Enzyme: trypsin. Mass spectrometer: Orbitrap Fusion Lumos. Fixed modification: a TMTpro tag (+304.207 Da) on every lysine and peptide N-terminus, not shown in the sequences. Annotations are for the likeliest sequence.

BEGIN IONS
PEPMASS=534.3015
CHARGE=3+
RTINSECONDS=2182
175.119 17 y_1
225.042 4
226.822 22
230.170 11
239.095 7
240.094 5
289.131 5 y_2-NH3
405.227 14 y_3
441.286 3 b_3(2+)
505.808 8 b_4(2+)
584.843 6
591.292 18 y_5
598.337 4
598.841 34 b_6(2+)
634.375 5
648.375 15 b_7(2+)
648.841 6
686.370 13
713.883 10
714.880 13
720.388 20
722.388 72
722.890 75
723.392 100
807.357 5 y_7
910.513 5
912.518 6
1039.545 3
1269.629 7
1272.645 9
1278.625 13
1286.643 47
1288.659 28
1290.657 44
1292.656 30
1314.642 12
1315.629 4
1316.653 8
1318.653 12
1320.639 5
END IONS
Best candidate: GKSEGEVMR (prob. 98%)
Mods: only the fixed ones
Elemental formula: C55[13C]14H119N15[15N]4O21S
Monoisotopic mass: 1599.8900 Da
Error: -4.6 ppm
Cleavages seen: 6 of 8
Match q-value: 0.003
Measured neutral mass: 1599.883 Da
Order not shown by the fragments: G1-K2, G5-E6